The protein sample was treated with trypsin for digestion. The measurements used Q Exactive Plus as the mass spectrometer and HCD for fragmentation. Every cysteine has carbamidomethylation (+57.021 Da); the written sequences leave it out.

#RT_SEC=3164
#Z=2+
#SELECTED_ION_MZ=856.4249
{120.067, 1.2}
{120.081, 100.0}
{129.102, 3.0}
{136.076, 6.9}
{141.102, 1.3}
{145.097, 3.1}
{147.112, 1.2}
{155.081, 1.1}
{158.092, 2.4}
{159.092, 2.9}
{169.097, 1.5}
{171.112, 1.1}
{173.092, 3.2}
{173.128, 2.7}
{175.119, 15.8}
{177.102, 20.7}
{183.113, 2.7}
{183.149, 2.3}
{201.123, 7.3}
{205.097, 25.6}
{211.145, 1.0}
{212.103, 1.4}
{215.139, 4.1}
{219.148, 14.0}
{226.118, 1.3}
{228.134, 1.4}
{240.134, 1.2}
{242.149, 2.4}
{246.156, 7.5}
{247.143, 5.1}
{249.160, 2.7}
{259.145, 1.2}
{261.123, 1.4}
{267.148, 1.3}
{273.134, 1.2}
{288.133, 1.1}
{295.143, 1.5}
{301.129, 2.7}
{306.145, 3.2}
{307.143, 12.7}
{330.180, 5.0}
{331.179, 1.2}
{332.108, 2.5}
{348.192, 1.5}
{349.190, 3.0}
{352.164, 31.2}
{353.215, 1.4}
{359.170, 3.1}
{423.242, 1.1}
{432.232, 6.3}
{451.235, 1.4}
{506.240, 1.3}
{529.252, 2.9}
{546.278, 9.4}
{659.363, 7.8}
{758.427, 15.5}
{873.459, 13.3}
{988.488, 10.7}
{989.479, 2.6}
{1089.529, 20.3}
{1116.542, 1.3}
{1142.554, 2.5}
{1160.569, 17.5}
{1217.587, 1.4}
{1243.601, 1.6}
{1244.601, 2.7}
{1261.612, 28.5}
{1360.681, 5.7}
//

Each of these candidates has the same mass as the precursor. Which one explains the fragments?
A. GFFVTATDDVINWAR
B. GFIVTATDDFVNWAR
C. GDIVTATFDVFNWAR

Answer: A

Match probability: 99%
Identified fragments: 175.119 = y1+; 246.156 = y2+; 432.232 = y3+; 546.278 = y4+; 659.363 = y5+; 758.427 = y6+; 873.459 = y7+; 988.488 = y8+; 1089.529 = y9+; 1160.569 = y10+; 1261.612 = y11+; 1360.681 = y12+; 205.097 = b2+; 352.164 = b3+; 451.235 = b4+; 158.092 = y1-NH3+; 529.252 = y4-NH3+; 1142.554 = y10-H2O+; 1243.601 = y11-H2O+; 1244.601 = y11-NH3+; 177.102 = a2+; 145.097 = int(TA-CO); 155.081 = int(TA-H2O); 173.092 = int(TA); 173.128 = int(VT-CO); 183.113 = int(VT-H2O); 201.123 = int(VT); 219.148 = int(FV-CO); 228.134 = int(IN); 247.143 = int(FV); 267.148 = int(FF-CO); 273.134 = int(NW-CO); 295.143 = int(FF); 301.129 = int(NW); 330.180 = int(FVT-H2O); 332.108 = int(TDD); 348.192 = int(FVT); 120.081 = imm F; 159.092 = imm W